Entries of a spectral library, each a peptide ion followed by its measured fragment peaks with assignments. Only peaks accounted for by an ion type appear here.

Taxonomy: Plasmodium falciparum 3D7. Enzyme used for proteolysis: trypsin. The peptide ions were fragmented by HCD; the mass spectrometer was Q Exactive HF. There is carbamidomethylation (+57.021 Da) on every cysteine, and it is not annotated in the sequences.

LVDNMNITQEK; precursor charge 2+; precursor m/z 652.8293
101.07 / 15 imm(Q); 102.05 / 15 imm(E); 104.05 / 11 imm(M); 129.10 / 84 y1-H2O;
130.09 / 20 y1-NH3; 147.11 / 30 y1; 185.16 / 100 a2; 213.16 / 22 b2;
258.14 / 10 y2-H2O; 276.15 / 11 y2; 328.18 / 6 b3; 329.14 / 5 internal-VDN;
386.20 / 8 y3-H2O; 387.19 / 9 y3-NH3; 404.21 / 11 y3; 475.16 / 6 internal-DNMN;
505.26 / 44 y4; 618.34 / 17 y5; 732.39 / 21 y6; 863.42 / 9 y7;
977.47 / 14 y8; 1075.47 / 5 y9-NH3; 1092.50 / 31 y9
Probability correct: 0.99

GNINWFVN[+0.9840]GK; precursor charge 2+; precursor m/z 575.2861
84.08 / 19 imm(K-NH3); 86.10 / 100 imm(L/I); 87.06 / 5 imm(N); 101.11 / 2 imm(K);
120.08 / 19 imm(F); 129.10 / 19 y1-H2O; 130.09 / 9 y1-NH3; 144.08 / 2 a2;
147.11 / 12 y1; 155.04 / 7 b2-NH3; 159.09 / 7 imm(W); 172.07 / 31 b2;
186.12 / 5 y2-H2O; 187.11 / 4 y2-NH3; 200.14 / 5 internal-NI-CO; 204.13 / 21 y2;
228.13 / 7 internal-NI; 257.16 / 3 a3; 268.13 / 2 b3-NH3; 285.16 / 3 b3;
302.13 / 2 y3-NH3; 306.16 / 2 internal-WF-CO; 319.16 / 32 y3; 334.15 / 4 internal-WF;
400.22 / 4 y4-H2O; 418.23 / 13 y4; 448.20 / 7 internal-NWF; 565.30 / 10 y5;
751.38 / 6 y6; 848.40 / 2 y7-NH3; 865.42 / 5 y7
Probability correct: 0.99